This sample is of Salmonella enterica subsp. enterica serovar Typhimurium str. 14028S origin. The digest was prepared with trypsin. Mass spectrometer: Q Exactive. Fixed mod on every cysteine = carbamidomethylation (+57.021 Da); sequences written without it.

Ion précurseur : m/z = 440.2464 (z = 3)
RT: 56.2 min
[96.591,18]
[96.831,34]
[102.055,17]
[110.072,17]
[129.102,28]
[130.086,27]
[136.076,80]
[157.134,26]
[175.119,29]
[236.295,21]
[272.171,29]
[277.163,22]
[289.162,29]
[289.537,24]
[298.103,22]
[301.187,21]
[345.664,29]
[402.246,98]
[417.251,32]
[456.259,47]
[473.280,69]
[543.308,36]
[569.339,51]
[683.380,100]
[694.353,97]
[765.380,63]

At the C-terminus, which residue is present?
R (arginine).

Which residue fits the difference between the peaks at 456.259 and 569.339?
Difference 113.080, in line with leucine or isoleucine (L/I) (residue mass 113.084).

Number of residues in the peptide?
It has 11 residues.

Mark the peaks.
y1 +R = 175.119; y2 +N = 289.162; y3 +I = 402.246; y4 +A = 473.280; b4 = 456.259; b5 +L = 569.339; b6 +N = 683.380; immonium E = 102.055; immonium Y = 136.076

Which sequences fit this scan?
VREALNYAINR
Reliability: 99%
Other candidates: none

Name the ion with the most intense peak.
m/z 683.380 is due to b6, that is, the first 6 residues (VREALN), charge 1+.